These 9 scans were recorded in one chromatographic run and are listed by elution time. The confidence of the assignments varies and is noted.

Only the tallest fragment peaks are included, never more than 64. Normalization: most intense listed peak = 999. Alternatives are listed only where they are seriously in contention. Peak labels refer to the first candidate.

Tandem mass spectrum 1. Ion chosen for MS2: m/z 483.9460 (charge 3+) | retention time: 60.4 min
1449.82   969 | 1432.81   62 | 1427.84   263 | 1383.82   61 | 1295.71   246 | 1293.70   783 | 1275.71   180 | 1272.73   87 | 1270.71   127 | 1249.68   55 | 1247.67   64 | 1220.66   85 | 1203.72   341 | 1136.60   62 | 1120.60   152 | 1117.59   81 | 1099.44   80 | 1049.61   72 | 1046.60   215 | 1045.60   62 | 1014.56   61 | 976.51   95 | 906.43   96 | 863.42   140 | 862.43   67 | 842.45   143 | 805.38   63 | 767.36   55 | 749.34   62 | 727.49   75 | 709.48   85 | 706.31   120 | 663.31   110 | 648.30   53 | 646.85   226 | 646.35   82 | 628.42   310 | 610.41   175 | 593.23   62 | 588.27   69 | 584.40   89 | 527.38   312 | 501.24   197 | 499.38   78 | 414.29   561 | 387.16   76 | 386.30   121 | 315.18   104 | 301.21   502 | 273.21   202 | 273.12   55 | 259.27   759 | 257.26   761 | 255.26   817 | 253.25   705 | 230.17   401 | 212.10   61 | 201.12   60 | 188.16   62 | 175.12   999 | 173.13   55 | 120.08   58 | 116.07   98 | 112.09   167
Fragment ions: -
Call: no confident match
Precursor neutral mass: 1448.816 Da

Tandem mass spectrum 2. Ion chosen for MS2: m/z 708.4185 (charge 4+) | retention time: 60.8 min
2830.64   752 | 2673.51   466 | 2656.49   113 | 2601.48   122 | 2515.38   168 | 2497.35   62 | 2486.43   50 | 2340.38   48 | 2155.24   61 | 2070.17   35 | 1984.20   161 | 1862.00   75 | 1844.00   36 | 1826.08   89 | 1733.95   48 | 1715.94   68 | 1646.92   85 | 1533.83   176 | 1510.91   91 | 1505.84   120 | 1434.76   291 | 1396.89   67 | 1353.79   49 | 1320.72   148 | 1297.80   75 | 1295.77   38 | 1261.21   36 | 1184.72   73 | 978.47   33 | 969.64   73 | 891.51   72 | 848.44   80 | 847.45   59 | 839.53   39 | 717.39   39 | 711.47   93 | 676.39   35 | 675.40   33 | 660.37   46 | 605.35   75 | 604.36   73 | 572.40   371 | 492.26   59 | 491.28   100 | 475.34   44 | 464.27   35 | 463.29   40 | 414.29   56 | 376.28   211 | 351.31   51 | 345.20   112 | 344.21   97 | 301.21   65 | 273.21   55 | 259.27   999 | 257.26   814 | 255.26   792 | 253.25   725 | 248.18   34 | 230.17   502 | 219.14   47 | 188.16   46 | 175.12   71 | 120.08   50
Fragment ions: [(376.28, "y1 +K(tmt)"), (475.34, "y2 +V"), (572.40, "y3 +P"), (969.64, "y6 +IQR"), (1184.72, "y8 +SQ"), (1297.80, "y9 +I"), (1396.89, "y10 +V"), (1984.20, "y13 +K(tmt)DN(deam)"), (2340.38, "y17"), (344.21, "b1 +(tmt)-N"), (491.28, "b2 +F"), (604.36, "b3 +L"), (675.40, "b4 +A"), (847.45, "b6 +GD"), (660.37, "b8++ +K(tmt)D"), (1434.76, "b9 +N(deam)"), (1533.83, "b10 +V"), (1646.92, "b11 +I"), (1733.95, "b12 +S"), (1862.00, "b13 +Q"), (711.47, "y4-NH3"), (839.53, "y5-NH3"), (1715.94, "b12-H2O"), (1844.00, "b13-H2O"), (463.29, "a2"), (1505.84, "a10"), (2830.64, "prec"), (120.08, "imm(F)"), (230.17, "whole tag")]
Call: (tmt)-NFLAGDK(tmt)DN(deam)VISQIQRPVK(tmt) [0.85]; else (tmt)-N(deam)FLAGDK(tmt)DNVISQIQRPVK(tmt) [0.10]
These differ only in where the modification sits.
Modifications: a TMT 6/10/11-plex tag on the N-terminus, a TMT 6/10/11-plex tag on K7, deamidation on N9 and a TMT 6/10/11-plex tag on K19
From protein: Cupin type-1 domain-containing protein (KIW84_056125, A0A9D5AGJ1)
Precursor neutral mass: 2829.645 Da

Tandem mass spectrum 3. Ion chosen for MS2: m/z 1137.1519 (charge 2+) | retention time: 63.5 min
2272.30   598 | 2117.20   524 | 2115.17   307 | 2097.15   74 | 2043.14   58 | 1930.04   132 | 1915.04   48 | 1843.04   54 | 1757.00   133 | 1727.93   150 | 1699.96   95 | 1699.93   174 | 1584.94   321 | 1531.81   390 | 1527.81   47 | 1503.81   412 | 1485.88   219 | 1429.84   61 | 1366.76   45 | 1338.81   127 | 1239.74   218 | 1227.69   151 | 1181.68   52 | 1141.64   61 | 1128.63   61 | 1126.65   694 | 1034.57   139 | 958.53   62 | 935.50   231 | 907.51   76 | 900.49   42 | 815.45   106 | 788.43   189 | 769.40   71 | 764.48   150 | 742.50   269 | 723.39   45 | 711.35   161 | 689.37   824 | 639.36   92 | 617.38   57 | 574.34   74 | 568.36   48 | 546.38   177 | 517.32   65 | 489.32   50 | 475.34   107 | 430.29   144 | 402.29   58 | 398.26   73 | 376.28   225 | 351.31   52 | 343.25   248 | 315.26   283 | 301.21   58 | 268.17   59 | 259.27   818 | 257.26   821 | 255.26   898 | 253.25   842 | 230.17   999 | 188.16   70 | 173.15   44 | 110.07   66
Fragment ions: -
Call: unidentified
Precursor neutral mass: 2272.289 Da

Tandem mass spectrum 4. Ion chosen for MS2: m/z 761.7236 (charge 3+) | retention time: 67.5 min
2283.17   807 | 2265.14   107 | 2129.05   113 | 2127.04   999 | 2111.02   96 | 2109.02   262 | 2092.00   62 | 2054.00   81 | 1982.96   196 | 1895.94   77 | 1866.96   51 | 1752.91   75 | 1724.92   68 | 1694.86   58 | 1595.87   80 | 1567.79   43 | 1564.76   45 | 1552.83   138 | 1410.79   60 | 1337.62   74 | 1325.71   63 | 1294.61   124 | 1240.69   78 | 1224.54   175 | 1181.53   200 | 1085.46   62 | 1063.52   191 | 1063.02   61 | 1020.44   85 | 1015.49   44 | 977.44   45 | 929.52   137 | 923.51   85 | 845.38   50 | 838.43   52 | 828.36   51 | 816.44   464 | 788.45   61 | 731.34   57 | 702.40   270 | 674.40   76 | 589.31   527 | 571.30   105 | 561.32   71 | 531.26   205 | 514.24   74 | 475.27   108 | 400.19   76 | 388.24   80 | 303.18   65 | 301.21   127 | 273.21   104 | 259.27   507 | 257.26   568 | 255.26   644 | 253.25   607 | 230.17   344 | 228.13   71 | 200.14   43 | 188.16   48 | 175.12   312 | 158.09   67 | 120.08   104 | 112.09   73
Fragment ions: -
Call: no peptide assigned
Precursor neutral mass: 2282.149 Da

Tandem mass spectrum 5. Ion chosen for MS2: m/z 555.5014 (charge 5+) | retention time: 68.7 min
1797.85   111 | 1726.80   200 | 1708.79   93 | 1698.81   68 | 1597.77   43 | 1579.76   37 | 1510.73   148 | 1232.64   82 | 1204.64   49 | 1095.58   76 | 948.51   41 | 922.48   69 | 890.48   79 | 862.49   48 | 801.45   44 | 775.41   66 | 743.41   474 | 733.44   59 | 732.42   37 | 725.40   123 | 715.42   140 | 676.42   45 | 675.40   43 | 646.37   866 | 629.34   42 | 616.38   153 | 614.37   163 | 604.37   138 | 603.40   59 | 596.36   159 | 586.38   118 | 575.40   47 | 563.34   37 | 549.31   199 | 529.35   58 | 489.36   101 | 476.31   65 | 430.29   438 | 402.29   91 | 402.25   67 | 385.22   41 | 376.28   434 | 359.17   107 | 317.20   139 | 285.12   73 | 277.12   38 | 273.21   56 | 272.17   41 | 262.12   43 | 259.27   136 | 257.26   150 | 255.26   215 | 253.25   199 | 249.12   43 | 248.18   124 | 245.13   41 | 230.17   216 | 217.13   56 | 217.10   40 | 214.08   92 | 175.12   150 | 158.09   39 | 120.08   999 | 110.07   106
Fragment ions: [(376.28, "y1 +K(tmt)"), (489.36, "y2 +I"), (603.40, "y3 +N"), (1095.58, "b8"), (1232.64, "b9 +H"), (1510.73, "b11 +YD"), (1597.77, "b12 +S"), (1726.80, "b13 +E"), (1797.85, "b14 +A"), (586.38, "y3-NH3"), (733.44, "y4-NH3"), (1579.76, "b12-H2O"), (1708.79, "b13-H2O"), (273.21, "a1"), (1204.64, "a9"), (1698.81, "a13"), (110.07, "imm(H)"), (120.08, "imm(F)"), (230.17, "whole tag")]
Call: (tmt)-ANAFLS(fo)PHHYDSEAILFNIK(tmt) [0.30]
Precursor neutral mass: 2772.471 Da

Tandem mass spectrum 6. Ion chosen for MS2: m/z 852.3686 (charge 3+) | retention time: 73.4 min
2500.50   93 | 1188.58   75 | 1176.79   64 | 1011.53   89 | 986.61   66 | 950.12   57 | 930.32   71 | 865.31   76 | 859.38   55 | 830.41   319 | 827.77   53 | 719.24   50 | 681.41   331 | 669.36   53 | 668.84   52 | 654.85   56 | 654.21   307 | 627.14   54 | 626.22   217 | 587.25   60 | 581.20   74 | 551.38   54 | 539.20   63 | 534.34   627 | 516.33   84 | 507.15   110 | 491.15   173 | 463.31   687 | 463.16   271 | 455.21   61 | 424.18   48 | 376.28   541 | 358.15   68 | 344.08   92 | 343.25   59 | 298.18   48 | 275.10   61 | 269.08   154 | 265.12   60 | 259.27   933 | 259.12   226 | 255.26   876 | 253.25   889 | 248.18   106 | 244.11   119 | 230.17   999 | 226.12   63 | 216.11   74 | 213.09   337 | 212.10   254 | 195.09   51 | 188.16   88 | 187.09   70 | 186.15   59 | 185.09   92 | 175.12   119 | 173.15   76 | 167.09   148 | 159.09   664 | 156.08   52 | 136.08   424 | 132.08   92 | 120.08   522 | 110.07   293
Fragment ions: [(376.28, "y1 +K[+229.1629]"), (463.31, "y2 +S"), (534.34, "y3 +A"), (681.41, "y4 +F"), (830.41, "y5 +C[+45.9877]"), (491.15, "b4"), (654.21, "b5 +Y"), (865.31, "b7 +PN"), (539.20, "b9++ +PD"), (516.33, "y3-H2O"), (269.08, "a2"), (463.16, "a4"), (626.22, "a5"), (167.09, "int(GH-CO)"), (185.09, "int(PD-CO)"), (195.09, "int(GH)"), (212.10, "int(PN)"), (213.09, "int(PD)"), (216.11, "int(GW-CO)"), (244.11, "int(GW)"), (344.08, "int(C[+45.9877]GH)"), (358.15, "int(GHY)"), (424.18, "int(PNPD)"), (455.21, "int(PDIE)"), (507.15, "int(C[+45.9877]GHY)"), (110.07, "imm(H)"), (120.08, "imm(F)"), (136.08, "imm(Y)"), (159.09, "imm(W)"), (230.17, "whole tag")]
Call: FC[+45.9877]GHYPNPDIEYGWC[+45.9877]FASK[+229.1629] [0.90]
Precursor neutral mass: 2554.084 Da

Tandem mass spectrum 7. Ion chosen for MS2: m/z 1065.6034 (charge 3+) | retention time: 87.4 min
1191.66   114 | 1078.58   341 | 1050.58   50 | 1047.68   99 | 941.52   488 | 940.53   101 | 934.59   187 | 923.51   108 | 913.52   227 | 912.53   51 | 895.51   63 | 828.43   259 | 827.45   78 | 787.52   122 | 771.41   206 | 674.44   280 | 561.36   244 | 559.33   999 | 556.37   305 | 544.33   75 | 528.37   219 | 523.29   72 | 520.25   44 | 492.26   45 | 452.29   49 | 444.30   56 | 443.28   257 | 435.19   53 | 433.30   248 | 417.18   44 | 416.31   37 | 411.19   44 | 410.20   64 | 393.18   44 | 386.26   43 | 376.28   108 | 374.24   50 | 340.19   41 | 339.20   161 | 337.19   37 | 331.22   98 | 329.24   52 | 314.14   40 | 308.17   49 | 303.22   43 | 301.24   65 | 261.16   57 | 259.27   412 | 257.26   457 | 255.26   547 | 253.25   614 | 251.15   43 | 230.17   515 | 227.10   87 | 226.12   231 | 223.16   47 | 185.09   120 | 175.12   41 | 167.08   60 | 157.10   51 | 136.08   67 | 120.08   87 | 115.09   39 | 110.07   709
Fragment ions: [(376.28, "y1 +K(tmt)"), (433.30, "y2 +G"), (561.36, "y3 +Q"), (674.44, "y4 +I"), (787.52, "y5 +I"), (934.59, "y6 +F"), (1047.68, "y7 +I"), (331.22, "b1 +(tmt)-T"), (444.30, "b2 +I"), (559.33, "b3 +D"), (771.41, "b5 +PN(deam)"), (828.43, "b6 +G"), (941.52, "b7 +L"), (1078.58, "b8 +H"), (1191.66, "b9 +L"), (544.33, "y3-NH3"), (923.51, "b7-H2O"), (303.22, "a1"), (416.31, "a2"), (913.52, "a7"), (1050.58, "a8"), (157.10, "int(PS-CO)"), (167.08, "int(PS-H2O)"), (185.09, "int(PS)"), (223.16, "int(LH-CO)"), (226.12, "int(PQ)"), (251.15, "int(LH)"), (261.16, "int(IF)"), (308.17, "int(GLH)"), (339.20, "int(PQL)"), (374.24, "int(LIF)"), (410.20, "int(PSPQ)"), (435.19, "int(PSYS)"), (452.29, "int(PQLI)"), (520.25, "int(PN(deam)GLH)"), (523.29, "int(PSPQL)"), (110.07, "imm(H)"), (120.08, "imm(F)"), (136.08, "imm(Y)"), (230.17, "whole tag")]
Call: (tmt)-TIDPN(deam)GLHLPSYSPSPQLIFIIQGK(tmt) [0.98]
Modifications: a TMT 6/10/11-plex tag on the N-terminus, deamidation on N5 and a TMT 6/10/11-plex tag on K25
Precursor neutral mass: 3193.788 Da

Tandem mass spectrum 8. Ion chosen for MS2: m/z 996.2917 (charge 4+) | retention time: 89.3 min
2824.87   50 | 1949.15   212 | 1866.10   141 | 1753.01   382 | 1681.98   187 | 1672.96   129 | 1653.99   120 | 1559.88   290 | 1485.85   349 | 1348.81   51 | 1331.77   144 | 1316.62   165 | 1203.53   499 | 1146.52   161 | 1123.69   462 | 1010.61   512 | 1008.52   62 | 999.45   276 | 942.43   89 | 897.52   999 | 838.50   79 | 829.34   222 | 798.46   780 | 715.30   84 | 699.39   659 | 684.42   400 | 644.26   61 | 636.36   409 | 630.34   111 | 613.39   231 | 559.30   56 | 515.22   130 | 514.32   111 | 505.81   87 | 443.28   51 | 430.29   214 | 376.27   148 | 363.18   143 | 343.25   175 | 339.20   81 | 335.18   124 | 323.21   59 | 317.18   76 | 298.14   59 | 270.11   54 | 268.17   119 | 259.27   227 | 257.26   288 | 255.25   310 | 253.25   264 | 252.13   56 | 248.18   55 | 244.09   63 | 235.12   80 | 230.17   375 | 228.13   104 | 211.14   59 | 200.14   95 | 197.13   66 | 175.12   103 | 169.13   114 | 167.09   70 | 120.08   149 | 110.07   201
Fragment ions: [(175.12, "y1 +R"), (515.22, "y4 +NN(-nh3)E"), (644.26, "y5 +E"), (715.30, "y6 +A"), (829.34, "y7 +N"), (942.43, "y8 +I"), (999.45, "y9 +G"), (1146.52, "y10 +F"), (1203.53, "y11 +G"), (1316.62, "y12 +L"), (343.25, "b1 +(tmt)-L"), (430.29, "b2 +S"), (699.39, "b5 +PGD"), (798.46, "b6 +V"), (897.52, "b7 +V"), (1010.61, "b8 +I"), (1123.69, "b9 +I"), (1348.81, "b12 +PAG"), (1681.98, "b15 +HPV"), (1753.01, "b16 +A"), (1866.10, "b17 +I"), (1949.15, "b18-H2O"), (1653.99, "a15"), (169.13, "int(PV-CO)"), (197.13, "int(PV)"), (200.14, "int(NL-CO)"), (211.14, "int(IP)"), (228.13, "int(NL)"), (235.12, "int(HP)"), (244.09, "int(EN)"), (268.17, "int(PVA)"), (270.11, "int(PGD)"), (339.20, "int(IPAG)"), (363.18, "int(PAGH)"), (559.30, "int(PAGHPV)"), (110.07, "imm(H)"), (120.08, "imm(F)"), (230.17, "whole tag")]
Call: (tmt)-LSPGDVVIIPAGHPVAITASSNLNLLGFGINAENN(-nh3)ER [0.35]; else (tmt)-LSPGDVVIIPAGHPVAITASSNLNLLGFGINAEN(-nh3)NER [0.35]
These differ only in where the modification sits.
Precursor neutral mass: 3981.138 Da

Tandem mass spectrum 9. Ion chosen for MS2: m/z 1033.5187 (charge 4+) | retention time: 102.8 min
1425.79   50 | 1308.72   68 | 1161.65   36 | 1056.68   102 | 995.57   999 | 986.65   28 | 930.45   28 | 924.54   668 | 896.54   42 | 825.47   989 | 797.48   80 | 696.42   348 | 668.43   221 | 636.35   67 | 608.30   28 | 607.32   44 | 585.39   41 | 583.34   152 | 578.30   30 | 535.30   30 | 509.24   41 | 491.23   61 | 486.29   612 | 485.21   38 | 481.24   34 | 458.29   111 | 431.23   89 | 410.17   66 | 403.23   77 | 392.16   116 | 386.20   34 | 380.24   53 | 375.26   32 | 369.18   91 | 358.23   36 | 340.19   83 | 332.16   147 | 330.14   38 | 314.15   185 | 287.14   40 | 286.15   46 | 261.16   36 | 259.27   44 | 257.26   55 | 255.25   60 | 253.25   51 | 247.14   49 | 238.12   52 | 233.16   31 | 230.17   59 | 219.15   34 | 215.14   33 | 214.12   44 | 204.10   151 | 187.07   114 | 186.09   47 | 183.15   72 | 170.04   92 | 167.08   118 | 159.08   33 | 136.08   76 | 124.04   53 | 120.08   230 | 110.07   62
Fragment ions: -
Call: no reliable match
Precursor neutral mass: 4130.046 Da

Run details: Sample: Lathyrus oleraceus subsp. oleraceus. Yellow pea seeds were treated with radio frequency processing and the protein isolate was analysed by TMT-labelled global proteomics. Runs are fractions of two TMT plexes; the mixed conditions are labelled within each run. Experimental condition: material: seed protein isolate. The peptides come from proteins digested with trypsin. Instrument | Q Exactive.